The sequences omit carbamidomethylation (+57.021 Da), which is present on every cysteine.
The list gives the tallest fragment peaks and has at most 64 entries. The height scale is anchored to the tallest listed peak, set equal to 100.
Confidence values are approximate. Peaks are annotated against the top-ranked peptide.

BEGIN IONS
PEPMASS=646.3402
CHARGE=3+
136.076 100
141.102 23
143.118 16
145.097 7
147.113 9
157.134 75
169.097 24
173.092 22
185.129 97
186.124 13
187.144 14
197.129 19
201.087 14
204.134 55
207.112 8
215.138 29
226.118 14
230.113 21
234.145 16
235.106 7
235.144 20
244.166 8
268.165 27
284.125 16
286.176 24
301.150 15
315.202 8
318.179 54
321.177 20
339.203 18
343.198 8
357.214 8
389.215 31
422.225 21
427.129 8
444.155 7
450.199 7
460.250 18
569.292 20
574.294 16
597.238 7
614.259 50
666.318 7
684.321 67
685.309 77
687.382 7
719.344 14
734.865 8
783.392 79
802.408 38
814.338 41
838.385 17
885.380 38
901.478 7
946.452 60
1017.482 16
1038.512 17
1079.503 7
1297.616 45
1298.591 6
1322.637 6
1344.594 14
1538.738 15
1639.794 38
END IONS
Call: not identified

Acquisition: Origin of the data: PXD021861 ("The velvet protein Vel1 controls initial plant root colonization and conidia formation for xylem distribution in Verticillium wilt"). Sample species: Verticillium dahliae JR2. The sample: strain: JR2; material: mycelium; medium: potato dextrose medium; time: 72 h growth; extract: GFP-Trap affinity pull-down. The proteins underwent trypsin digestion. Spectrometer: Q Exactive HF. Multiply charged fragments may be listed at their singly charged m/z, since the data were charge-deconvoluted.